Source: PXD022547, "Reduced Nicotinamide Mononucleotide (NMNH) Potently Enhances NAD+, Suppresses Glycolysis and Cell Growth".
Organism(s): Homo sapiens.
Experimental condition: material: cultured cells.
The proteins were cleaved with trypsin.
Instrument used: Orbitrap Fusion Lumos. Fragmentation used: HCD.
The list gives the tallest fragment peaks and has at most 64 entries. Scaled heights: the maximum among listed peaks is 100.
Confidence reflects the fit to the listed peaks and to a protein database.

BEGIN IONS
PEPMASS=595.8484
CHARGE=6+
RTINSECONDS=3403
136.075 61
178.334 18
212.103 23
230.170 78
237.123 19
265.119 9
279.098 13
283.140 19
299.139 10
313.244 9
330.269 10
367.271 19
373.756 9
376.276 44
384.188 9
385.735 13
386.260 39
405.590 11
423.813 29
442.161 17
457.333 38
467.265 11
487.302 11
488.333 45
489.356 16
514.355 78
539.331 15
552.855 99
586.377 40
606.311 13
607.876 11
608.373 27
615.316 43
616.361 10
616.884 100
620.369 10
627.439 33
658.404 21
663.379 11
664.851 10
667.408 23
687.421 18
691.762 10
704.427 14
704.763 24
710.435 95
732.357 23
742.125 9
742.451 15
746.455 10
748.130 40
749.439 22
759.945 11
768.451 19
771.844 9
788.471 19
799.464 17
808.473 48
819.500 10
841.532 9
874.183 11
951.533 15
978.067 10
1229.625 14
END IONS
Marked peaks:
| m/z | ion |
|---|---|
| 136.075 | Y immonium |
| 212.103 | internal-PN |
| 230.170 | tag ion |
| 237.123 | internal-TY-CO |
| 265.119 | internal-TY |
| 279.098 | internal-YD |
| 283.140 | internal-PNA |
| 367.271 | y2++ |
| 376.276 | y1 |
| 384.188 | internal-PNAT |
| 385.735 | b5-H2O++ |
| 423.813 | y3++ |
| 442.161 | internal-YYD |
| 457.333 | b2 |
| 467.265 | b6-H2O++ |
| 488.333 | y4++ |
| 514.355 | internal-GVK(+229.16) |
| 552.855 | y5++ |
| 586.377 | b3 |
| 606.311 | b8-H2O++ |
| 607.876 | y6-H2O++ |
| 608.373 | y6-NH3++ |
| 615.316 | b8++ |
| 616.884 | y6++ |
| 627.439 | internal-LGVK(+229.16) |
| 658.404 | y11+++ |
| 664.851 | b9++ |
| 667.408 | y7++ |
| 687.421 | b4 |
| 710.435 | y13+++ |
| 748.130 | y14+++ |
| 759.945 | y9++ |
| 788.471 | b5 |
| 799.464 | y10-H2O++ |
| 808.473 | y10++ |
| 819.500 | y16+++ |
| 951.533 | b6 |
| 978.067 | b13++ |
| 1229.625 | b8 |
Rank 1: VK(+229.16)ETTYYDVLGVK(+229.16)PNATQEELK(+229.16)K(+229.16)
Estimated probability: 99%
Mods: a TMT 6/10/11-plex tag on K2, a TMT 6/10/11-plex tag on K13, a TMT 6/10/11-plex tag on K22 and a TMT 6/10/11-plex tag on K23; Mass error: -1.7 ppm; Share of listed intensity explained: 78%; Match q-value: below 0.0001; Source protein: DnaJ homolog subfamily A member 1 (DNAJA1, P31689); Residues: 2-24; Taxon: Homo sapiens